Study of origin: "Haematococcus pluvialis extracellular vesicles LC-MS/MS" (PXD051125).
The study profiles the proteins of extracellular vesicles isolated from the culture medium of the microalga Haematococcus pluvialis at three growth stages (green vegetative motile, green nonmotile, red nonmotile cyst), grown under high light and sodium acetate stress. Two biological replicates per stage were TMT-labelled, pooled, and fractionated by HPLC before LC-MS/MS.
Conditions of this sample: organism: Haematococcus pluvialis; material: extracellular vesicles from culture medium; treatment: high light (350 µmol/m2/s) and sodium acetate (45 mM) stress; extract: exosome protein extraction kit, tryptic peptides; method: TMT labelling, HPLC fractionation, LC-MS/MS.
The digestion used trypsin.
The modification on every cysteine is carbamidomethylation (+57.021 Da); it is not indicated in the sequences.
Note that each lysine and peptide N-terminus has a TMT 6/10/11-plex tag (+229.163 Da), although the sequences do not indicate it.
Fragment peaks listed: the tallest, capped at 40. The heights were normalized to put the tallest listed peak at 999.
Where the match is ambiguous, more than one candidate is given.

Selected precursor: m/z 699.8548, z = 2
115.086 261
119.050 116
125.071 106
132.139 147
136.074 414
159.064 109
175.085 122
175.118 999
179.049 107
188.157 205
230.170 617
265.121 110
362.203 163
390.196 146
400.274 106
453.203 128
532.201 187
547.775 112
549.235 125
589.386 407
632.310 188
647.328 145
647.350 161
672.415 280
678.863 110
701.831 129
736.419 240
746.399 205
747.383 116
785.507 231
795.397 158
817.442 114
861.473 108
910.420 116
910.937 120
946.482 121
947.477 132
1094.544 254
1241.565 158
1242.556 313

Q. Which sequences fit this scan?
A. CVTGVAEYDR
Assignment confidence: 90%
Runners-up: nothing close

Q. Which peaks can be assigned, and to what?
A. Imm-Y at 136.074, y1 at 175.118, intact tag at 230.170, a1 at 362.203, b1 at 390.196, y3 at 453.203, b4 at 647.328, b5 at 746.399, b6 at 817.442, y8 at 910.420, b7 at 946.482, b7+i at 947.477

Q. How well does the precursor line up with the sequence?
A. Computed m/z 699.8479, giving +9.9 ppm error.

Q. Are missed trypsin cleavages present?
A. No, none.